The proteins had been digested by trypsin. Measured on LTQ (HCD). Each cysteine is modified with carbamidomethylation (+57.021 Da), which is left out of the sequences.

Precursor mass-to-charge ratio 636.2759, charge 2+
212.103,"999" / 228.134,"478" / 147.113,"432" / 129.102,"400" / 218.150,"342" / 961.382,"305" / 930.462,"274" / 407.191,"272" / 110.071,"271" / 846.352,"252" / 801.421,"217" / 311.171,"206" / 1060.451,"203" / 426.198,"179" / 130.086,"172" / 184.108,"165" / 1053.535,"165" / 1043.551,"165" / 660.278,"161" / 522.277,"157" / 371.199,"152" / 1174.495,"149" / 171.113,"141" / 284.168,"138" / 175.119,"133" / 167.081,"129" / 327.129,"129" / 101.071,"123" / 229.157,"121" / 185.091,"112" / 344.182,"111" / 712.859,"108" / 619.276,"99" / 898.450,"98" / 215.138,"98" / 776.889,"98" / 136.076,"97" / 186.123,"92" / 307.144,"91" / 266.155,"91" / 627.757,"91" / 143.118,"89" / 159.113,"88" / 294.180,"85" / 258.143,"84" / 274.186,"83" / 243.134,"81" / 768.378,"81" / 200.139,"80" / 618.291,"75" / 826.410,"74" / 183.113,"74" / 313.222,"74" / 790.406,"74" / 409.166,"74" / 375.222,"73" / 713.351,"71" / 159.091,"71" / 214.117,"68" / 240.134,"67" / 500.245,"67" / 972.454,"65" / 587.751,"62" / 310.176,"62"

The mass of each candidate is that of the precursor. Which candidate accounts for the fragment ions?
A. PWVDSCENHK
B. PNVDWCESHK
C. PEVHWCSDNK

B

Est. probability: 0.99
Peak assignments: {"immonium H": 110.071, "y1-H2O": 129.102, "y1-NH3": 130.086, "y1": 147.113, "immonium W": 159.091, "a2": 184.108, "int NV-CO": 186.123, "b2": 212.103, "int NV": 214.117, "y2": 284.168, "b3": 311.171, "y3": 371.199, "b4": 426.198, "y4": 500.245, "y9^2+": 587.751, "precursor-NH3^2+": 627.757, "y5": 660.278, "y6": 846.352, "y7": 961.382, "y8": 1060.451, "y9": 1174.495}